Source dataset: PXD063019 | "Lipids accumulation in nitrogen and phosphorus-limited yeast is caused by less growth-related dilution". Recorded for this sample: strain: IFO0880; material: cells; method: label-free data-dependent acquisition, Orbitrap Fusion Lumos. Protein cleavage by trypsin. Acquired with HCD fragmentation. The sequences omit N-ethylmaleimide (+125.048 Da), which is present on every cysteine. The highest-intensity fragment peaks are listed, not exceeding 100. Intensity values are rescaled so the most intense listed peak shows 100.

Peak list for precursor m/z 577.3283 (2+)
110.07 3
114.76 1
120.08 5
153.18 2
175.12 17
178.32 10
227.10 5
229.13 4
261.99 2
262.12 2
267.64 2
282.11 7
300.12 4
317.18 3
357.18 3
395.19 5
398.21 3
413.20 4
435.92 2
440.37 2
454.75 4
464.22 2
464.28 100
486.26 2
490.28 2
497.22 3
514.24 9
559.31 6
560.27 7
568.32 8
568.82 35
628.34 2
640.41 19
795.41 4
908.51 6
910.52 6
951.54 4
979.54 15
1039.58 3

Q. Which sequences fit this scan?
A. PEMRPIALAR, probability 0.98

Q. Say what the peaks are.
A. 175.12: y1 | 640.41: y6 | 464.28: y8^2 | 227.10: b2 | 514.24: b4 | 795.41: b7 | 398.21: b7^2 | 908.51: b8 | 454.75: b8^2 | 979.54: b9 | 490.28: b9^2 | 229.13: y2-17 | 910.52: y8-17 | 1039.58: y9-17 | 497.22: b4-17 | 951.54: a9 | 568.32: parent-18^2 | 568.82: parent-17^2

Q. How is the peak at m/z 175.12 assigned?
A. Peak m/z 175.12 -> y1: the last residue (R), charge 1+.